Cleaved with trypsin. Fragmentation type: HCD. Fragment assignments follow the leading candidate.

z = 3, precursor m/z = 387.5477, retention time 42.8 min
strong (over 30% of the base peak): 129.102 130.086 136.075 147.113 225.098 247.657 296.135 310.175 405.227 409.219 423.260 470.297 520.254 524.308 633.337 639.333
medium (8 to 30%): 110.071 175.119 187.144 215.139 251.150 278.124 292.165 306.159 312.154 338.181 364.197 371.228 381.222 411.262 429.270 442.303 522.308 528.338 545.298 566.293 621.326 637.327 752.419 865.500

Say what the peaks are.
| m/z | ion |
|---|---|
| 147.11 | y1 +K |
| 310.18 | y2 +Y |
| 423.26 | y3 +L |
| 524.31 | y4 +T |
| 639.33 | y5 +N(deam) |
| 752.42 | y6 +L |
| 865.50 | y7 +L |
| 545.30 | y9^2+ +SH |
| 296.14 | b3 +ASH |
| 409.22 | b4 +L |
| 522.31 | b5 +L |
| 637.33 | b6 +N(deam) |
| 129.10 | y1-H2O |
| 130.09 | y1-NH3 |
| 292.17 | y2-H2O |
| 621.33 | y5-H2O |
| 278.12 | b3-H2O |
| 381.22 | a4 |
| 187.14 | int TL-CO |
| 215.14 | int TL |
| 225.10 | int SH |
| 251.15 | int HL |
| 338.18 | int SHL |
| 110.07 | imm. H |
| 136.08 | imm. Y |

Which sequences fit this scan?
ASHLLN(deam)TLYK
P(correct): 0.99
Other candidates: none

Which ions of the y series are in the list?
y1, y2, y3, y4, y5, y6, y7 and y9.

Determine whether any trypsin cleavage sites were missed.
No.

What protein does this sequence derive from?
Gamma-tubulin complex component 5 (TUBGCP5, Q96RT8), residues 433 to 442.